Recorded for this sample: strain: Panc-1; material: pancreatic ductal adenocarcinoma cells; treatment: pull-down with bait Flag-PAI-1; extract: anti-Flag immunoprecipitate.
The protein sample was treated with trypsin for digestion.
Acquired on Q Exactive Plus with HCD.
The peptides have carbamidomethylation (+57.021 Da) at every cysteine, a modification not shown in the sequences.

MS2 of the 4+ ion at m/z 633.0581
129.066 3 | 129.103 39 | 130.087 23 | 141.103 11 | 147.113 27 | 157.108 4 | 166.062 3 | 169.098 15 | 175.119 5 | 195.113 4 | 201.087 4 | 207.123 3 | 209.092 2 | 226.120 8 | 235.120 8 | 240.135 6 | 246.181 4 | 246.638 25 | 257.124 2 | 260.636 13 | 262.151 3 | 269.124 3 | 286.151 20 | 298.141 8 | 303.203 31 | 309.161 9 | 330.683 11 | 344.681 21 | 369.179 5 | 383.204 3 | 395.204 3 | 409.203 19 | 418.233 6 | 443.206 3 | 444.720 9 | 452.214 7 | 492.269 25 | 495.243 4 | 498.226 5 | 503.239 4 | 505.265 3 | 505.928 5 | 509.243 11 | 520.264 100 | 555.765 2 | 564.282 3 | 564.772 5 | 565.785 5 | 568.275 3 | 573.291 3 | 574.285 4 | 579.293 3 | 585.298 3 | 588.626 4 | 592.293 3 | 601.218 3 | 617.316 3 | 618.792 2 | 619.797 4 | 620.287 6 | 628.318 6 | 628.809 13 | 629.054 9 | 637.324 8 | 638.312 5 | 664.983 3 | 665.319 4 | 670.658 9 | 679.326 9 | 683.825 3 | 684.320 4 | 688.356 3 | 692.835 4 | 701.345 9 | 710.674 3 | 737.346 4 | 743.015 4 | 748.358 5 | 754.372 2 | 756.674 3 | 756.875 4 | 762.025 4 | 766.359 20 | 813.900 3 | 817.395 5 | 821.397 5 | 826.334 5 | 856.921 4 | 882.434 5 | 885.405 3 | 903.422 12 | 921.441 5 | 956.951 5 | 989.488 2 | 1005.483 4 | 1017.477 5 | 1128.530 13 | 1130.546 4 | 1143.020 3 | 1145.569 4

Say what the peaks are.
147.113 (y1), 246.181 (y2), 303.203 (y3), 418.233 (y4), 505.265 (y5), 592.293 (y6), 679.326 (y7), 766.359 (y8), 903.422 (y9), 452.214 (y9^2), 1128.530 (y11), 564.772 (y11^2), 628.809 (y12^2), 692.835 (y13^2), 756.875 (y14^2), 821.397 (y15^2), 856.921 (y16^2), 921.441 (y17^2), 956.951 (y18^2), 638.312 (y18^3), 1005.483 (y19^2), 670.658 (y19^3), 286.151 (b2), 383.204 (b3), 520.264 (b4), 260.636 (b4^2), 617.316 (b5), 309.161 (b5^2), 688.356 (b6), 344.681 (b6^2), 817.395 (b7), 409.203 (b7^2), 444.720 (b8^2), 1017.477 (b9), 509.243 (b9^2), 1145.569 (b10), 573.291 (b10^2), 637.324 (b11^2), 701.345 (b12^2), 813.900 (b14^2), 882.434 (b15^2), 588.626 (b15^3), 743.015 (b20^3), 762.025 (b21^3), 129.103 (y1-H2O), 130.087 (y1-NH3), 574.285 (y6-H2O), 748.358 (y8-H2O), 885.405 (y9-H2O), 443.206 (y9-H2O^2), 555.765 (y11-H2O^2), 619.797 (y12-H2O^2), 620.287 (y12-NH3^2), 683.825 (y13-H2O^2), 684.320 (y13-NH3^2), 269.124 (b2-NH3), 503.239 (b4-NH3), 564.282 (b10-H2O^2), 628.318 (b11-H2O^2), 492.269 (a4), 989.488 (a9), 141.103 (internal-PA-CO), 169.098 (internal-PA), 201.087 (internal-AE), 207.123 (internal-PH-CO), 226.120 (internal-QP), 235.120 (internal-PH), 257.124 (internal-QQ), 298.141 (internal-PAE), 369.179 (internal-PAEA)

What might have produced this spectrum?
REPHPAEAEKQQPQHSSSSN[Deamidated]GVK - almost certain, 99%

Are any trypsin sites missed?
Count: 2. Location: after R1 and K10.

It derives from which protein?
Myelin expression factor 2 (MYEF2, Q9P2K5), residues 31 to 53.

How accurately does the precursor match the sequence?
Referenced to the computed m/z of 633.0574, the error is +1.1 ppm.

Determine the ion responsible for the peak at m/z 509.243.
m/z 509.243: b9^2, the first 9 residues (REPHPAEAE), charge 2+.